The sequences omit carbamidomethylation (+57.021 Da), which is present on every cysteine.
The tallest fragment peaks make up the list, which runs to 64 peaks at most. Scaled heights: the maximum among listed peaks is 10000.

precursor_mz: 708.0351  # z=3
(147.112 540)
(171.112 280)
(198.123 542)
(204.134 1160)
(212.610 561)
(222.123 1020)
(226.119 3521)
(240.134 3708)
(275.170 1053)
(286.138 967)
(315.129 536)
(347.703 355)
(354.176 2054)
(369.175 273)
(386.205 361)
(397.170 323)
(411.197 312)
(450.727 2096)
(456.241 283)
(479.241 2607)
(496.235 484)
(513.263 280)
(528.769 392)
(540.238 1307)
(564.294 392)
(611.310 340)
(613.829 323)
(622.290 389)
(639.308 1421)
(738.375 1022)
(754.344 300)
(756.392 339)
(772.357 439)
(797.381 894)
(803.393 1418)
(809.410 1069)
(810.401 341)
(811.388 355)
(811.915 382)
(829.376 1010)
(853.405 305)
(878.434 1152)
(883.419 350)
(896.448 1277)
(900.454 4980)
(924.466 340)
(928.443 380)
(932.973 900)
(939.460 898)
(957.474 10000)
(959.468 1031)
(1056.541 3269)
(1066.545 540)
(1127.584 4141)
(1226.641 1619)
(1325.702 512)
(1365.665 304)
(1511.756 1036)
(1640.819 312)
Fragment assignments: {"y1 +K": 147.11, "y2 +G": 204.13, "y3 +A": 275.17, "y8": 803.39, "y9 +P": 900.45, "y9²⁺": 450.73, "y10 +G": 957.47, "y10²⁺": 479.24, "y11 +V": 1056.54, "y11²⁺": 528.77, "y12 +A": 1127.58, "y12²⁺": 564.29, "y13 +V": 1226.64, "y13²⁺": 613.83, "y14 +V": 1325.70, "y16 +GE": 1511.76, "y16²⁺": 756.39, "y19²⁺ +PQQ": 932.97, "b5": 611.31, "b7 +GE": 797.38, "b8 +V": 896.45, "b10 +VA": 1066.55, "b18²⁺": 924.47, "y4-H2O": 386.21, "y9-NH3": 883.42, "y10-H2O": 939.46, "y17-NH3²⁺": 811.92, "b2-H2O": 240.13, "b8-H2O": 878.43, "internal VA": 171.11, "internal PQ-CO": 198.12, "internal PQ": 226.12, "internal GEV": 286.14, "internal QGE": 315.13, "internal PQQ": 354.18, "internal PQQG": 411.20, "internal PQQGE": 540.24, "internal PQQGEV": 639.31}
Peptide call: EKPQQGEVVAVGPGARDEAGK
Estimated confidence: very high, 99%
Modified residues: none
Monoisotopic mass: 2121.0814 Da
Precursor mass error: +1.0 ppm
Explained intensity: 84%
Cleavages seen: 12 of 20
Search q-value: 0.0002
From protein: Co-chaperonin GroES (groES, A0A1I7MY54)
Order not fixed by the main ion series: E1-K2, P3-Q5, G6-E7, G14-E18

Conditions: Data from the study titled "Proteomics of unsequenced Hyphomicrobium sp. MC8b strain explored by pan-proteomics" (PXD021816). The analysed material came from Hyphomicrobium sp. MC8b. Sample conditions: strain: MC8b; material: cells; medium: mineral minimal medium; time: exponential phase; genome: PRJEB40967. Digestion of the proteins employed trypsin. The instrument was Q Exactive HF.